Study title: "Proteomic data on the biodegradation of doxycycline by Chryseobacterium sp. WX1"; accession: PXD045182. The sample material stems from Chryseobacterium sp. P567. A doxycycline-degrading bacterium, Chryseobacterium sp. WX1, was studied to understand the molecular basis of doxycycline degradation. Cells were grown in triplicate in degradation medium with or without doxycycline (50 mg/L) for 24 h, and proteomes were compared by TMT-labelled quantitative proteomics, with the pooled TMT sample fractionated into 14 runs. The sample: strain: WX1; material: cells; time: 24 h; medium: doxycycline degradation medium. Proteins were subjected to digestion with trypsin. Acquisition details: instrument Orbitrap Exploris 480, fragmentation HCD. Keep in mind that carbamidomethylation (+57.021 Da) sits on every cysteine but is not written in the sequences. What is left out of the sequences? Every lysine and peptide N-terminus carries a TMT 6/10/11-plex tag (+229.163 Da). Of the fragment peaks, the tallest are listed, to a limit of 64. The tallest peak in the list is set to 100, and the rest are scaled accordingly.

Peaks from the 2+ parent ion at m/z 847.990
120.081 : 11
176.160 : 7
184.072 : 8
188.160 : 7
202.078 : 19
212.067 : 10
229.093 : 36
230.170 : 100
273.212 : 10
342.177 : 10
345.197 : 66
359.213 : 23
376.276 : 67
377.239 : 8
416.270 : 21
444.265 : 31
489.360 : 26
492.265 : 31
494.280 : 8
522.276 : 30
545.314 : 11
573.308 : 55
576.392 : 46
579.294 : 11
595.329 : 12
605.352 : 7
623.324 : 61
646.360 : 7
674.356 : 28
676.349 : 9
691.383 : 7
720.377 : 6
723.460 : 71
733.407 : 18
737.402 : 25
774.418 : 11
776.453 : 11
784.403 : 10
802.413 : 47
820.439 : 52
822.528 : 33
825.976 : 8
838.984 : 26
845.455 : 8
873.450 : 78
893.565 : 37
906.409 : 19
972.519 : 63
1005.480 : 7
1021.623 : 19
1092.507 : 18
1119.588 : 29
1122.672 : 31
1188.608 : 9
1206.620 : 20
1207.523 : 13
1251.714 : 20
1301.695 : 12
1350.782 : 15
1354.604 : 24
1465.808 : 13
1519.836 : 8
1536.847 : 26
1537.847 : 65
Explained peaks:
120.081	immonium F
230.170	intact tag
345.197	b1
376.276	y1
416.270	a2
444.265	b2
489.360	y2
545.314	a3
573.308	b3
576.392	y3
646.360	a4
674.356	b4
723.460	y4
774.418	a5
784.403	b5-H2O
802.413	b5
822.528	y5
838.984	p-H2O^2+
845.455	a6
873.450	b6
893.565	y6
972.519	b7
1021.623	y7
1119.588	b8
1122.672	y8
1188.608	b9-H2O
1206.620	b9
1251.714	y9
1301.695	b10-H2O
1350.782	y10
Leading candidate: DVETQAVFSLK (prob. 99%)
Mods: only the fixed ones
Formula: C71[13C]8H129N15[15N]2O23
Explained intensity: 62%
Backbone bonds with an ion: 10 of 10
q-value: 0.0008
Precursor neutral mass: 1693.965 Da